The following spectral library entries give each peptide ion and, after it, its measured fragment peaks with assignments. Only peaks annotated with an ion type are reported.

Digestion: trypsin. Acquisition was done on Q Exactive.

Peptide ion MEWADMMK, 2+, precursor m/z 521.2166
104.054	100	imm(M)
129.103	18	y1-H2O
130.087	14	y1-NH3
147.113	26	y1
159.092	57	imm(W)
219.080	5	internal DM-CO
233.096	55	a2
247.076	9	internal DM
258.124	4	internal WA
261.090	14	b2
278.154	27	y2
318.112	15	internal ADM
373.152	42	internal WAD
409.196	23	y3
504.191	7	internal WADM
524.222	21	y4
595.260	25	y5
781.339	21	y6
910.379	7	y7
ID confidence: firm, 99%

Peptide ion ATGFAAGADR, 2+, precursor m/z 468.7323
115.087	8	internal AA-CO
120.081	100	imm(F)
129.066	8	internal AG
143.082	6	internal AA
145.098	32	a2
155.082	29	b2-H2O
158.092	11	y1-NH3
159.077	6	internal TG
173.092	24	b2
175.120	64	y1
177.103	28	internal GF-CO
200.103	7	internal AAG
205.098	16	internal GF
212.103	33	b3-H2O
272.135	7	y2-H2O
273.119	12	y2-NH3
276.135	8	internal GFA
401.180	13	y4-NH3
418.206	37	y4
472.214	6	y5-NH3
489.243	67	y5
560.280	78	y6
707.350	17	y7
764.370	82	y8
ID confidence: firm, 99%